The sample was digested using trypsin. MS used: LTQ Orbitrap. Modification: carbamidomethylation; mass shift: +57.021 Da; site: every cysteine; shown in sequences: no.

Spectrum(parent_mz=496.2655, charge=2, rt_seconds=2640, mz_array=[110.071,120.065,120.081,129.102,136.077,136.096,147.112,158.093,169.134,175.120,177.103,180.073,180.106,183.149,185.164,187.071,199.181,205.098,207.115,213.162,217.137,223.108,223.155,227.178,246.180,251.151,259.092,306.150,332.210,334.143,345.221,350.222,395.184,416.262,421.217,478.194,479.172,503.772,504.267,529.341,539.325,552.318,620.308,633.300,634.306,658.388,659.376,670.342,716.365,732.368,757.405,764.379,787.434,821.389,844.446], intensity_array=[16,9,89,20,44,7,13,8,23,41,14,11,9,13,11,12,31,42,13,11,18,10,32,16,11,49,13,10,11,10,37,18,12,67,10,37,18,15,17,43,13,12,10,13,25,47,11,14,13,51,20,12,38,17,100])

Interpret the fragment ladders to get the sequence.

The precursor's neutral mass is 990.516 Da, given m/z 496.2655 and charge 2+.

Reading the y ions from the C-terminus, with water plus a proton (19.018) as the start:
y1 175.120: +156.102 = R
y3 345.221: +170.101 = a mass that would fit A + V, or G + L/I
y4 416.262: +71.041 = A
y5 529.341: +113.079 = L/I
y6 658.388: +129.047 = E
y7 787.434: +129.046 = E
y8 844.446: +57.012 = G
Taking the last y ion from MH+ leaves 147.08 = F

The b ions, taken from the N-terminus, build up from a proton (1.007):
b2 205.098: +204.091 = a mass that would fit F + G
b3 334.143: +129.045 = E

The steps fix FGEELA[170.101 Da]R, where a mass stands for residues that they leave open. Leu and Ile weigh the same, so both are written L.

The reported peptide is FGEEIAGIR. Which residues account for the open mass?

170.101: GI, 170.106 by calculation
Calculated mass 990.513 Da; observed 990.516 Da.

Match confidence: confident, 99%
Peak annotations: 120.08 is imm F, 158.09 is y1-17, 175.12 is y1, 177.10 is a2, 187.07 is int(GE), 205.10 is b2, 259.09 is int(EE), 306.15 is a3, 334.14 is b3, 345.22 is y3, 416.26 is y4, 529.34 is y5, 658.39 is y6, 787.43 is y7, 844.45 is y8